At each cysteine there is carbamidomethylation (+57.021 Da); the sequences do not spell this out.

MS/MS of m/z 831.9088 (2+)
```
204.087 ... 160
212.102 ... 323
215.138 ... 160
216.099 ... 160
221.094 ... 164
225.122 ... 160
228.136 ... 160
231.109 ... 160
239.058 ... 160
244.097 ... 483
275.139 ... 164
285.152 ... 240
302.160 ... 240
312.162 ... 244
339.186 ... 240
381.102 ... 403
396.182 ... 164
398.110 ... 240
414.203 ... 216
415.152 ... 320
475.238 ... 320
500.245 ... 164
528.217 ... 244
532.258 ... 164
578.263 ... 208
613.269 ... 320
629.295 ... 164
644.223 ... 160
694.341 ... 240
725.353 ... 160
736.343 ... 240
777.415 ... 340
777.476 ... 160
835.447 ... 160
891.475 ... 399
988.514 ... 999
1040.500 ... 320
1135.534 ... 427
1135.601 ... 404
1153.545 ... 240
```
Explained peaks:
- a2, 216.099
- b2, 244.097
- internal EGNI, 414.203
- b4, 415.152
- y7, 777.415
- y8, 891.475
- y9, 988.514
Putative peptide: NEGNIFPNPDATFVK
Confidence in the match: fairly high
Precursor mass error: -1.1 ppm | Matched intensity: 28%

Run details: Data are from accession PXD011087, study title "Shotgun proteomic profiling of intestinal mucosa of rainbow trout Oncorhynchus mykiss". The sample was prepared from Oncorhynchus mykiss. The sample: material: posterior intestinal mucosa; treatment: Yersinia ruckeri biotype 2 (A7959-11) bath exposure; time: 3 days post exposure; extract: FASP tryptic digest. Proteins were cut into peptides with trypsin. The measurements were made on TripleTOF 5600.